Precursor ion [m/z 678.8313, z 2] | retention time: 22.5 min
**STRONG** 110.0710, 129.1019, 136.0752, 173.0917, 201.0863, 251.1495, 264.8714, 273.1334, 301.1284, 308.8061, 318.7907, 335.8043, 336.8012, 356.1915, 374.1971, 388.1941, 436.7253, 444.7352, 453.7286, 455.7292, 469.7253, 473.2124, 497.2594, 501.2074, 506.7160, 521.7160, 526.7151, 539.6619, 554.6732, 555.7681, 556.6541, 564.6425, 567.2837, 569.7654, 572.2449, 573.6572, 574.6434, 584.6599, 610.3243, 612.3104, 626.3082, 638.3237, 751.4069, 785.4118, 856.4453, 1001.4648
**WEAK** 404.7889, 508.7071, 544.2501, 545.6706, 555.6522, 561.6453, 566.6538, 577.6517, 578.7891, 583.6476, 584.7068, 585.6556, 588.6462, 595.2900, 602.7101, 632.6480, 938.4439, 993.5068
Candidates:
#1 AEYHAKATEHLS (99%)
Modified residues: none
Formula: C59H89N17O20
Calculated mass: 1355.6470 Da
Error: +0.8 ppm
Cleavages seen: 7 of 11
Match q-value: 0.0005
From protein: Apolipoprotein A-I (APOA1, P02647)
Residues: 214-225
Species: Homo sapiens
Observed mass: 1355.648 Da
Assigned peaks: immonium H at 110.07, immonium Y at 136.08, a2 at 173.09, b2 at 201.09, y3 at 356.19, a4 at 473.21, y9++ at 497.26, b4 at 501.21, a5 at 544.25, b10++ at 569.77, b5 at 572.24, y10++ at 578.79, b11++ at 626.31, y7 at 785.41, y8 at 856.45, y9 at 993.51, b9 at 1001.46

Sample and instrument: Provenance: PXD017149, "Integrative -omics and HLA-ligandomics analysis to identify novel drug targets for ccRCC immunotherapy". Derived from Homo sapiens. Sample details: material: tumor tissue; clinical group: clear cell renal cell carcinoma; extract: HLA class II peptides (Tü39 and L243 immunoprecipitation). Prep note: protease digestion skipped. MS2 spectra: HCD, acquired on LTQ Orbitrap.